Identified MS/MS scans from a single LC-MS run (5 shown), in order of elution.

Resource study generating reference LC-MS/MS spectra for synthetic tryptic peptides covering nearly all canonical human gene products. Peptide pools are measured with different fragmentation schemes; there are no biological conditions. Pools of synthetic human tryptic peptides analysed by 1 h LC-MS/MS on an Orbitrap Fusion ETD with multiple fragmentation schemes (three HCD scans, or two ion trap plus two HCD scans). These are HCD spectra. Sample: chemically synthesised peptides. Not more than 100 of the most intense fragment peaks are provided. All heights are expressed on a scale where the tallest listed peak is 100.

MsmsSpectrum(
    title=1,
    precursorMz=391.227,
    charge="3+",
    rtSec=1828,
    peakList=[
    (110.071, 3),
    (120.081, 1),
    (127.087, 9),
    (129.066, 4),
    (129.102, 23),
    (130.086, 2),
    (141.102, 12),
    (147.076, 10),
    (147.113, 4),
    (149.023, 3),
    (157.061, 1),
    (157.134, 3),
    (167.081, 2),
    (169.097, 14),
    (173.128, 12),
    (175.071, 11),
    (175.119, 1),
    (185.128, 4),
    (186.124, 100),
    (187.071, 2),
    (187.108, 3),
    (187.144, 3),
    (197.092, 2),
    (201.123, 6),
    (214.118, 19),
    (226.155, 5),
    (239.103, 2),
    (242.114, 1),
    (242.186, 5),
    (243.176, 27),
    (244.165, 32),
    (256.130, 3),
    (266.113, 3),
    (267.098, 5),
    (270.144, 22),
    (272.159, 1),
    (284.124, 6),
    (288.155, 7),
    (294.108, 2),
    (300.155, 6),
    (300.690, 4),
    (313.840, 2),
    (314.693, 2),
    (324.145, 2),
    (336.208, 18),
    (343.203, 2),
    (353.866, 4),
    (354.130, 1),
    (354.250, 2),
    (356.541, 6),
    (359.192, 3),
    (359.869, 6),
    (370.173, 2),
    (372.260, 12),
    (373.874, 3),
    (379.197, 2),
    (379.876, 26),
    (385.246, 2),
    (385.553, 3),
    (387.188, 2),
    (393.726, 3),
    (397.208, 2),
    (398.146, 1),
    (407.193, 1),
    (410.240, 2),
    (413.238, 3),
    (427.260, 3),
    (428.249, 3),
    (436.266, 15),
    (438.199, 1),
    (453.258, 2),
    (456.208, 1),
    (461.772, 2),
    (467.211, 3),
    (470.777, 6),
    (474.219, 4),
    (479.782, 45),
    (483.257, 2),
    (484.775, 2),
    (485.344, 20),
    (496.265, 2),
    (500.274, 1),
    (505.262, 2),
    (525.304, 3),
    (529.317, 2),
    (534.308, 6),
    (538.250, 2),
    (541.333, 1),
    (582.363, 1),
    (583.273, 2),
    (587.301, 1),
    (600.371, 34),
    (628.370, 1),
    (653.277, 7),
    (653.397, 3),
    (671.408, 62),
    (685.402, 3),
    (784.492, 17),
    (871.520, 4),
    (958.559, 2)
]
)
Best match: NVSSLADLKPK
Match probability: 0.99
Other candidates: none
Backbone bonds with an ion: 10 of 10
Identified fragments: 147.113 -> y1; 244.165 -> y2; 372.260 -> y3; 485.344 -> y4; 243.176 -> y4^2; 600.371 -> y5; 300.690 -> y5^2; 671.408 -> y6; 336.208 -> y6^2; 784.492 -> y7; 871.520 -> y8; 436.266 -> y8^2; 958.559 -> y9; 479.782 -> y9^2; 529.317 -> y10^2; 214.118 -> b2; 129.102 -> y1-H2O; 130.086 -> y1-NH3; 226.155 -> y2-H2O; 354.250 -> y3-H2O; 582.363 -> y5-H2O; 653.397 -> y6-H2O; 427.260 -> y8-H2O^2; 470.777 -> y9-H2O^2; 197.092 -> b2-NH3; 284.124 -> b3-NH3; 370.173 -> b4-H2O; 483.257 -> b5-H2O; 186.124 -> a2; 385.553 -> prec-NH3^3; 147.076 -> internal SS-CO; 157.061 -> internal SS-H2O; 157.134 -> internal LA-CO; 169.097 -> internal VS-H2O; 173.128 -> internal SL-CO; 175.071 -> internal SS; 185.128 -> internal LA; 187.071 -> internal AD; 187.108 -> internal VS; 201.123 -> internal SL; 242.186 -> internal LK; 270.144 -> internal SSL-H2O; 272.159 -> internal SLA; 288.155 -> internal SSL; 300.155 -> internal LAD; 359.192 -> internal SSLA; 387.188 -> internal SLAD; 413.238 -> internal LADL; 428.249 -> internal ADLK

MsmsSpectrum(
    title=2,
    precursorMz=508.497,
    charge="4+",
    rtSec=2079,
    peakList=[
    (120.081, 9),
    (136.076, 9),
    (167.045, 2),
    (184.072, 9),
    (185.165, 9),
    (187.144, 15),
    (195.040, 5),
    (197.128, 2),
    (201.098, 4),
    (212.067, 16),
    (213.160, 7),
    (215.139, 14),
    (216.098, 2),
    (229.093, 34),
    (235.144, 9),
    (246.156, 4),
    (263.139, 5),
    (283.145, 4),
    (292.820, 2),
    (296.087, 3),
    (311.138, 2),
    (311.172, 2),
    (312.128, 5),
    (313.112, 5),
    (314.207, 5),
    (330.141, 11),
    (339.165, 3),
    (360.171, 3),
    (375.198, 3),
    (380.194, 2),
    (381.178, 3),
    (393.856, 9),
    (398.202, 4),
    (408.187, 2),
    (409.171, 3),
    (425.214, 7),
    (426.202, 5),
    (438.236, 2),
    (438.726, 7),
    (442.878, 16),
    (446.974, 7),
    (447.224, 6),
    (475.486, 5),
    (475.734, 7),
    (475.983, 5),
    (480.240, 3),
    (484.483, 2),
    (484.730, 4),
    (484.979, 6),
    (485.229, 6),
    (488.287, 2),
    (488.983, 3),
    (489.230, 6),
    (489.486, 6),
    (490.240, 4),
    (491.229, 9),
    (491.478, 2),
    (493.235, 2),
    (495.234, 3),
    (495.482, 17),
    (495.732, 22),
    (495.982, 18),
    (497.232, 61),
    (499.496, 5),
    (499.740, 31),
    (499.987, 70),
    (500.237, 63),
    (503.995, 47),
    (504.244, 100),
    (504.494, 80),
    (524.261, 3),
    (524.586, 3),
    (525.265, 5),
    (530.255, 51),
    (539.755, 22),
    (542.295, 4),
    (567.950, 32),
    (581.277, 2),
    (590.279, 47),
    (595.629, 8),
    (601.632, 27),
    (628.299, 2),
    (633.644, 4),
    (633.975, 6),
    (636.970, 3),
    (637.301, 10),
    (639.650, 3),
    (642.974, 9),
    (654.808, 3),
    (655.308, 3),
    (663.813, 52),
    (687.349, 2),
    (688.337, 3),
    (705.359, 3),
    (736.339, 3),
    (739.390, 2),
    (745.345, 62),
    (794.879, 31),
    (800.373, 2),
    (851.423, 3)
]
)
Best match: NNTLVYFTSDHGGHLEAR
Match probability: 0.99
Other candidates: none
Backbone bonds with an ion: 13 of 17
Identified fragments: 246.156 -> y2; 375.198 -> y3; 488.287 -> y4; 739.390 -> y7; 438.726 -> y8^2; 292.820 -> y8^3; 539.755 -> y10^2; 360.171 -> y10^3; 590.279 -> y11^2; 393.856 -> y11^3; 663.813 -> y12^2; 442.878 -> y12^3; 745.345 -> y13^2; 497.232 -> y13^3; 794.879 -> y14^2; 530.255 -> y14^3; 851.423 -> y15^2; 567.950 -> y15^3; 601.632 -> y16^3; 639.650 -> y17^3; 229.093 -> b2; 330.141 -> b3; 542.295 -> b5; 705.359 -> b6; 581.277 -> y11-H2O^2; 654.808 -> y12-H2O^2; 736.339 -> y13-H2O^2; 212.067 -> b2-NH3; 312.128 -> b3-H2O; 313.112 -> b3-NH3; 425.214 -> b4-H2O; 426.202 -> b4-NH3; 525.265 -> b5-NH3; 687.349 -> b6-H2O; 688.337 -> b6-NH3; 201.098 -> a2; 503.995 -> prec-H2O^4; 504.244 -> prec-NH3^4; 185.165 -> internal LV-CO; 187.144 -> internal TL-CO; 197.128 -> internal TL-H2O; 213.160 -> internal LV; 215.139 -> internal TL; 216.098 -> internal NT; 235.144 -> internal VY-CO; 263.139 -> internal VY; 283.145 -> internal YF-CO; 311.138 -> internal YF; 314.207 -> internal TLV; 380.194 -> internal HLE; 120.081 -> immonium F; 136.076 -> immonium Y; 504.494 -> prec-NH3^4+i; 655.308 -> y12-H2O^2+i

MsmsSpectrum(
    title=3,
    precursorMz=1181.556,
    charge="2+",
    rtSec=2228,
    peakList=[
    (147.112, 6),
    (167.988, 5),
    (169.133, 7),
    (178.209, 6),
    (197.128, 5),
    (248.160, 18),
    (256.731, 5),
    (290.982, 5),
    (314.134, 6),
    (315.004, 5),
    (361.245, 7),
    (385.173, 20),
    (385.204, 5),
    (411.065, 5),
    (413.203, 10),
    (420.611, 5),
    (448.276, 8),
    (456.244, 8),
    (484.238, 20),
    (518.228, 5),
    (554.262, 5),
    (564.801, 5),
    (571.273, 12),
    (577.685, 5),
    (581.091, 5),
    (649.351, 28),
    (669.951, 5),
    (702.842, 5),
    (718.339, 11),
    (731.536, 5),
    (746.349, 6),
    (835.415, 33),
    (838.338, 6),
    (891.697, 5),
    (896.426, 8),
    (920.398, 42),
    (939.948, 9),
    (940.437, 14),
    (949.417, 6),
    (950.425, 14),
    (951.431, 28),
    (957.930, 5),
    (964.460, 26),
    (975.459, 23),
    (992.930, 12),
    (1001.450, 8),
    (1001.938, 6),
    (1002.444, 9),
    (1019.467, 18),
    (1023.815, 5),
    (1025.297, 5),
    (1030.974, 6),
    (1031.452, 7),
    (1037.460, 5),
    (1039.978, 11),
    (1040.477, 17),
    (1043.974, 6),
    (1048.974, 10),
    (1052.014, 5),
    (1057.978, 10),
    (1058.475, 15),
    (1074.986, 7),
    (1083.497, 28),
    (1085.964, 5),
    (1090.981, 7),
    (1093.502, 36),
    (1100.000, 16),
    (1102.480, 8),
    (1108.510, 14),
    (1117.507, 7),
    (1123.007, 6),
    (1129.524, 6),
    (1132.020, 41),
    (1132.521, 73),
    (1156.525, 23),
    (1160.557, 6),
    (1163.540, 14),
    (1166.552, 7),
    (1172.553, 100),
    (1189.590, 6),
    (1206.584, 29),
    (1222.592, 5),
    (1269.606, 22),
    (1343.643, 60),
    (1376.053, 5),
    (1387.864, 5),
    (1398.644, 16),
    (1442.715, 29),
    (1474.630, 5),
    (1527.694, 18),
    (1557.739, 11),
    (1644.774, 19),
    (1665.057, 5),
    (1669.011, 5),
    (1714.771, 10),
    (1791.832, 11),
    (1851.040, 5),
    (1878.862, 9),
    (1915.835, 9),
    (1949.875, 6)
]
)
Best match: VPSEASFSDVHLEEGESNSLTK
Match probability: 0.99
Other candidates: none
Backbone bonds with an ion: 19 of 21
Identified fragments: 147.112 -> y1; 248.160 -> y2; 361.245 -> y3; 448.276 -> y4; 649.351 -> y6; 835.415 -> y8; 964.460 -> y9; 1093.502 -> y10; 1206.584 -> y11; 1343.643 -> y12; 1442.715 -> y13; 1557.739 -> y14; 1644.774 -> y15; 1791.832 -> y16; 896.426 -> y16^2; 1878.862 -> y17; 939.948 -> y17^2; 975.459 -> y18^2; 1039.978 -> y19^2; 1083.497 -> y20^2; 1132.020 -> y21^2; 197.128 -> b2; 413.203 -> b4; 484.238 -> b5; 571.273 -> b6; 718.339 -> b7; 920.398 -> b9; 1019.467 -> b10; 1156.525 -> b11; 1269.606 -> b12; 1398.644 -> b13; 1527.694 -> b14; 957.930 -> b18^2; 1057.978 -> b20^2; 1108.510 -> b21^2; 1030.974 -> y19-H2O^2; 1074.986 -> y20-NH3^2; 1123.007 -> y21-H2O^2; 949.417 -> b18-NH3^2; 992.930 -> b19-NH3^2; 1048.974 -> b20-H2O^2; 1100.000 -> b21-NH3^2; 169.133 -> a2; 456.244 -> a5; 1172.553 -> prec-H2O^2; 314.134 -> internal PSE; 385.173 -> internal PSEA; 1040.477 -> y19^2+i; 1058.475 -> b20^2+i; 1132.521 -> y21^2+i

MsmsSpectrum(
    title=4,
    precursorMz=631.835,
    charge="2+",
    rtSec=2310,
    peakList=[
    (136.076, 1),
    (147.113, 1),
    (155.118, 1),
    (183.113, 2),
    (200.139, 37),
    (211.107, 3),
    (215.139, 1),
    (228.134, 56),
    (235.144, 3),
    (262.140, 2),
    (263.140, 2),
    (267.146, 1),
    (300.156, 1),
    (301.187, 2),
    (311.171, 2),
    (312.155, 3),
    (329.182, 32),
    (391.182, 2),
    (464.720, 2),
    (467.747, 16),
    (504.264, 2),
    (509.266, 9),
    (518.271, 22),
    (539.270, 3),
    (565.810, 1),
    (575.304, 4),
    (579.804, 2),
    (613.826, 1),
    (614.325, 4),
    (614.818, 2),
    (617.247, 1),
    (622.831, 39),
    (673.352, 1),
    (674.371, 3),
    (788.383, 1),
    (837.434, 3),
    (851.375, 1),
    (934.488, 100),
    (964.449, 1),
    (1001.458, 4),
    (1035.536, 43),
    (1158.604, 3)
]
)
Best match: NLTPYVAIEDK
Match probability: 0.99
Other candidates: none
Backbone bonds with an ion: 9 of 10
Identified fragments: 147.113 -> y1; 262.140 -> y2; 391.182 -> y3; 504.264 -> y4; 575.304 -> y5; 674.371 -> y6; 837.434 -> y7; 934.488 -> y8; 467.747 -> y8^2; 1035.536 -> y9; 518.271 -> y9^2; 228.134 -> b2; 329.182 -> b3; 509.266 -> y9-H2O^2; 565.810 -> y10-H2O^2; 211.107 -> b2-NH3; 311.171 -> b3-H2O; 312.155 -> b3-NH3; 200.139 -> a2; 301.187 -> a3; 622.831 -> prec-H2O^2; 215.139 -> internal LT; 235.144 -> internal YV-CO; 263.140 -> internal YV; 673.352 -> internal PYVAIE; 136.076 -> immonium Y

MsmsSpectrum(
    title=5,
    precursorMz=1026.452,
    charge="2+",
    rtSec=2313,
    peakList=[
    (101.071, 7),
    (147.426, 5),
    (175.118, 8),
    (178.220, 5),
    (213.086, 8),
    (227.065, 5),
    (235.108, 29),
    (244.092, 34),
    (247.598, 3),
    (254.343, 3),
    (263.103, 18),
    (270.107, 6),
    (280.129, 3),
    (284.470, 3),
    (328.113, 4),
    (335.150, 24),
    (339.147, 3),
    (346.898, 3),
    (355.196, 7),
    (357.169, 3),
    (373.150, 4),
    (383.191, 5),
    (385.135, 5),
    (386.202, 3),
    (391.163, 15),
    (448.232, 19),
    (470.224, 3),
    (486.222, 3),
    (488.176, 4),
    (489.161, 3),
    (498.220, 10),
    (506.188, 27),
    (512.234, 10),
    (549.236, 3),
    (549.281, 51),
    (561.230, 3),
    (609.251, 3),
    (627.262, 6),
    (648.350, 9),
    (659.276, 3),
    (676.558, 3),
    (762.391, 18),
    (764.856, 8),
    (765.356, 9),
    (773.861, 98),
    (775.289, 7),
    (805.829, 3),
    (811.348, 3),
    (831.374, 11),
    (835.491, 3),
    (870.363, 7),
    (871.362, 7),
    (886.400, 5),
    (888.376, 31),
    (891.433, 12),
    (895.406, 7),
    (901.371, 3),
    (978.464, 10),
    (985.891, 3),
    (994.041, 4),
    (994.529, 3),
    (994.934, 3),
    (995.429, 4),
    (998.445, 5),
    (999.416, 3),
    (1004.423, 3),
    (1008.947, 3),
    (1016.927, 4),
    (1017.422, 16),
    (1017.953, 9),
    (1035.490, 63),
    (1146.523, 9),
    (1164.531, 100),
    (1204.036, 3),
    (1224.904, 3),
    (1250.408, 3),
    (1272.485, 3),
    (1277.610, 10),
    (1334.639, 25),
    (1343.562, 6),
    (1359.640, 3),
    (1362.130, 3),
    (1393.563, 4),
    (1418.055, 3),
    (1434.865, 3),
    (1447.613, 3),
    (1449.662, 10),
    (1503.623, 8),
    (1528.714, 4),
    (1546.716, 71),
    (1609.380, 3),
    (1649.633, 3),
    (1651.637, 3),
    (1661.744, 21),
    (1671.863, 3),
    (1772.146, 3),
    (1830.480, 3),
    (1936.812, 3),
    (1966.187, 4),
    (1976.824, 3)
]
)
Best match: DFQDPDGIEGSENVTLC(cam)R
Match probability: 0.99
Other candidates: none
Backbone bonds with an ion: 16 of 17
Identified fragments: 175.118 -> y1; 335.150 -> y2; 448.232 -> y3; 549.281 -> y4; 648.350 -> y5; 762.391 -> y6; 891.433 -> y7; 978.464 -> y8; 1035.490 -> y9; 1164.531 -> y10; 1277.610 -> y11; 1334.639 -> y12; 1449.662 -> y13; 1546.716 -> y14; 773.861 -> y14^2; 1661.744 -> y15; 831.374 -> y15^2; 895.406 -> y16^2; 263.103 -> b2; 391.163 -> b3; 506.188 -> b4; 775.289 -> b7; 888.376 -> b8; 1017.422 -> b9; 1503.623 -> b14; 1146.523 -> y10-H2O; 1528.714 -> y14-H2O; 764.856 -> y14-H2O^2; 765.356 -> y14-NH3^2; 886.400 -> y16-H2O^2; 373.150 -> b3-H2O; 488.176 -> b4-H2O; 489.161 -> b4-NH3; 870.363 -> b8-H2O; 235.108 -> a2; 213.086 -> internal DP; 244.092 -> internal QD; 270.107 -> internal PDG; 328.113 -> internal DPD; 383.191 -> internal PDGI; 385.135 -> internal DPDG; 512.234 -> internal PDGIE; 101.071 -> immonium Q; 871.362 -> b8-H2O+i